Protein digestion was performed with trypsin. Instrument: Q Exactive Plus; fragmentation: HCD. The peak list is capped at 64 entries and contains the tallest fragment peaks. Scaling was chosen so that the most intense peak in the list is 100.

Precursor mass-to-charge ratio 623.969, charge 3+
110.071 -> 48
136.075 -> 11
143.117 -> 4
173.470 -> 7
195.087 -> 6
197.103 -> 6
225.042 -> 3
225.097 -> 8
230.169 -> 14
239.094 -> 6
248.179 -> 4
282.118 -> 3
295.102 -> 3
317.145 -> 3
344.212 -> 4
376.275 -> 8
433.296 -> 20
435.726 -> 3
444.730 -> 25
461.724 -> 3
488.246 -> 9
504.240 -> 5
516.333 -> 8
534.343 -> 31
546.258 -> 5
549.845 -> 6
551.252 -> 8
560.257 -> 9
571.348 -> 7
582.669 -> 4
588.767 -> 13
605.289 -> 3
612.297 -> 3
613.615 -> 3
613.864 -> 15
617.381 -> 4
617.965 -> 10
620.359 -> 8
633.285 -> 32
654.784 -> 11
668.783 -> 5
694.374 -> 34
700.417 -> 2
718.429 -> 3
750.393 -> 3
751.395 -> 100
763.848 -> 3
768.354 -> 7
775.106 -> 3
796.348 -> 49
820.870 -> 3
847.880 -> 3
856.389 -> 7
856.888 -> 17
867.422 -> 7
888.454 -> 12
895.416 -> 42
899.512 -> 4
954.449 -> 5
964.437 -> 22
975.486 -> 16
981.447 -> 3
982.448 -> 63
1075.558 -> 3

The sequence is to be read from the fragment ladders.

The precursor ion (m/z 623.969, charge 3+) has a neutral mass of 1868.885 Da.

y fragments, read from the C-terminus, starting with one water and one proton (19.018):
y1 376.275: +357.257 = K(+229.16)
y2 433.296: +57.021 = G
y3 534.343: +101.047 = T
y4 694.374: +160.031 = C(+57.02)
y5 751.395: +57.021 = G
y6 888.454: +137.059 = H
y7 975.486: +87.032 = S
From the end of the y ladder to the whole peptide (MH+): 894.41 = a gap, not read here

The b ions, taken from the N-terminus, build up from a proton (1.007):
b1 344.212: +343.205 = N with the terminal +229.16
b2 504.240: +160.028 = C(+57.02)
b3 633.285: +129.045 = E
b4 796.348: +163.063 = Y
b5 895.416: +99.068 = V
b6 982.448: +87.032 = S

With a calculated mass of 1868.891 Da, [TMT6plex]-NC[Carbamidomethyl]EYVSHGC[Carbamidomethyl]TGK[TMT6plex] is the matched peptide.

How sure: almost certain, 99%
Peak annotations:
110.07  immonium H
136.08  immonium Y
195.09  int. HG
197.10  int. SH-CO
225.10  int. SH
230.17  cleaved tag
282.12  int. SHG
344.21  b1
376.28  y1
433.30  y2
435.73  y6-H2O++
444.73  y6++
488.25  y7++
504.24  b2
516.33  y3-H2O
534.34  y3
551.25  b7-H2O++
560.26  b7++
588.77  b8++
605.29  a3
617.97  p-H2O+++
633.29  b3
668.78  b9++
694.37  y4
751.40  y5
763.85  y11++
768.35  a4
796.35  b4
867.42  a5
888.45  y6
895.42  b5
954.45  a6
964.44  b6-H2O
975.49  y7
982.45  b6